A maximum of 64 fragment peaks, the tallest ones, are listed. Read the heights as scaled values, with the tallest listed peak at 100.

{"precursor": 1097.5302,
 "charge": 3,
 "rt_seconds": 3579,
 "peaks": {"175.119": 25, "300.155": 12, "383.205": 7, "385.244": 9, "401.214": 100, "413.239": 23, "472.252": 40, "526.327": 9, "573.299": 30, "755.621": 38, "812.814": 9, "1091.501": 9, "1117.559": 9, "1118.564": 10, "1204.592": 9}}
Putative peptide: VEAIIASM[Oxidation]QATGAEEAQLQEIEEM[Oxidation]ITAPER
Probability: 90%
Other contenders: none
Modifications: oxidation on M8 and oxidation on M24
Formula: C137H228N36O53S2
Theoretical neutral mass: 3289.5694 Da
From protein: DNA-directed RNA polymerase III subunit RPC3 (POLR3C, Q9BUI4)
Location: 467-496
Species: Homo sapiens
Residues whose order the peaks leave open: V1-A3, A6-E20, E22-I25, P28-E29
Fragment assignments:
m/z 175.119: y1
m/z 300.155: b3
m/z 383.205: y3-H2O
m/z 385.244: a4
m/z 401.214: y3
m/z 413.239: b4
m/z 472.252: y4
m/z 526.327: b5
m/z 573.299: y5
m/z 1091.501: y9
m/z 1204.592: y10

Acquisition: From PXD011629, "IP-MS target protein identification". Recorded for this sample: material: SDS-PAGE gel band of immunoprecipitate; treatment: immunoprecipitation with monoclonal antibody; extract: antibody pull-down, in-gel digest. Proteins were digested with trypsin. Ion dissociation was performed by HCD.